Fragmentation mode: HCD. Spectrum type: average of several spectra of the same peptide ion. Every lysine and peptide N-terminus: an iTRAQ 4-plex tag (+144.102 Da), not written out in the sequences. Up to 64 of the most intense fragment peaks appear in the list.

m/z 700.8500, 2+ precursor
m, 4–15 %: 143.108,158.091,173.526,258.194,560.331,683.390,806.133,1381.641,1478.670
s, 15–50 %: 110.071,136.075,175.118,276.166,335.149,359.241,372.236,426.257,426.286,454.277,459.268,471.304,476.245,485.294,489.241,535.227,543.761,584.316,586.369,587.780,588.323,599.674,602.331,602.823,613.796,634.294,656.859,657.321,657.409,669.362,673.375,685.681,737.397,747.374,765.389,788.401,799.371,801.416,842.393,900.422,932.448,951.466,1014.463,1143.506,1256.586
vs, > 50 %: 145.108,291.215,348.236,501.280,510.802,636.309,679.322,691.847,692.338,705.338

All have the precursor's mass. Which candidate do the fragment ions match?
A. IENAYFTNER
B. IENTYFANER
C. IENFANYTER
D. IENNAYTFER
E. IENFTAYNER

B, i.e. IENTYFANER. Matching b and y ions: 6 for A, 11 for B, 6 for C, 6 for D and 6 for E.

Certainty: 99%
What each peak is: 136.075 = Imm-Y; 145.108 = tag ion; 158.091 = y1-NH3+; 175.118 = y1+; 258.194 = b1+; 359.241 = a2+; 489.241 = y4+; 501.280 = b3+; 584.316 = b4-H2O+; 602.331 = b4+; 636.309 = y5+; 691.847 = precursor-H2O++; 692.338 = precursor-NH3++; 737.397 = a5+; 747.374 = b5-H2O+; 765.389 = b5+; 799.371 = y6+; 900.422 = y7+; 1014.463 = y8+; 1143.506 = y9+